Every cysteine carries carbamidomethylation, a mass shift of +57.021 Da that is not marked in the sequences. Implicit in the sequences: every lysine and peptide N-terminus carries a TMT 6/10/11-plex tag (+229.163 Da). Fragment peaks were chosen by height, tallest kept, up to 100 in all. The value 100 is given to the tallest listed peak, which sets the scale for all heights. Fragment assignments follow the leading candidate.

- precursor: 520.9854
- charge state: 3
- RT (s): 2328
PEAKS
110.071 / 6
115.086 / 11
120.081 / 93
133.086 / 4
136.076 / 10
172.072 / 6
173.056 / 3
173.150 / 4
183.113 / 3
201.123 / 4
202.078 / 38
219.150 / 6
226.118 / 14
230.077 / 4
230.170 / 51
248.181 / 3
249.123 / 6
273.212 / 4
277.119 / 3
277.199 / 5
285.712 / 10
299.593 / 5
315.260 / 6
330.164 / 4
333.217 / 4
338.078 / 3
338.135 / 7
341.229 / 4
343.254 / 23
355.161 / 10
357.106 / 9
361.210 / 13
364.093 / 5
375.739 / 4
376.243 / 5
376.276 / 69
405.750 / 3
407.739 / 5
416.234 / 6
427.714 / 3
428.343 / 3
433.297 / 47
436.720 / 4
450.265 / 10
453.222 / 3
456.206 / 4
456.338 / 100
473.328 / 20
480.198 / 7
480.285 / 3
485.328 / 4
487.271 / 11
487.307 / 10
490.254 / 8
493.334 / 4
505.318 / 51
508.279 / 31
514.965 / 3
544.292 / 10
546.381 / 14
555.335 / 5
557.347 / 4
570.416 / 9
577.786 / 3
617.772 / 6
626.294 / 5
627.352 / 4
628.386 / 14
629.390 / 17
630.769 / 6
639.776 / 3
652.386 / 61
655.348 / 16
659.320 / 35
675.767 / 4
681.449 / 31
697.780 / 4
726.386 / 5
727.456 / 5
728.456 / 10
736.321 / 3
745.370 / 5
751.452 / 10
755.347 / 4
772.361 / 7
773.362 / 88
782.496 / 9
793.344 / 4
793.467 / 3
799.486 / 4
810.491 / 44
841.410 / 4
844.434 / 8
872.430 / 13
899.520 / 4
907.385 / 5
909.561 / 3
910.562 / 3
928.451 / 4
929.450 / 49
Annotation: 376.276 [y1 +K] | 505.318 [y2 +E] | 652.386 [y3 +F] | 751.452 [y4 +V] | 343.254 [b1 +I] | 456.338 [b2 +L] | 681.449 [b4 +PQ] | 810.491 [b5 +E] | 909.561 [b6 +V] | 487.307 [y2-H2O] | 793.467 [b5-NH3] | 315.260 [a1] | 428.343 [a2] | 782.496 [a5] | 355.161 [internal PQE] | 120.081 [imm F] | 230.170 [whole tag] | 910.562 [b6 13C]
Peptide candidates:
1. ILPQEVFEK | 99%
Calculated monoisotopic mass: 1559.9329 Da
Mass error: +1.0 ppm
Intensity explained: 43%
Cleavages seen: 7 of 8
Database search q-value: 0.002

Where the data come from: The biological source of the sample is Chryseobacterium sp. P567. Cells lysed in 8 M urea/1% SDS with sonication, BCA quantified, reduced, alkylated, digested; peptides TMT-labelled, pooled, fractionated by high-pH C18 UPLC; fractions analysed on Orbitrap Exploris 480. The sample: strain: WX1; material: cells; time: 24 h; medium: doxycycline degradation medium. Digest: trypsin. These are HCD spectra acquired on Orbitrap Exploris 480.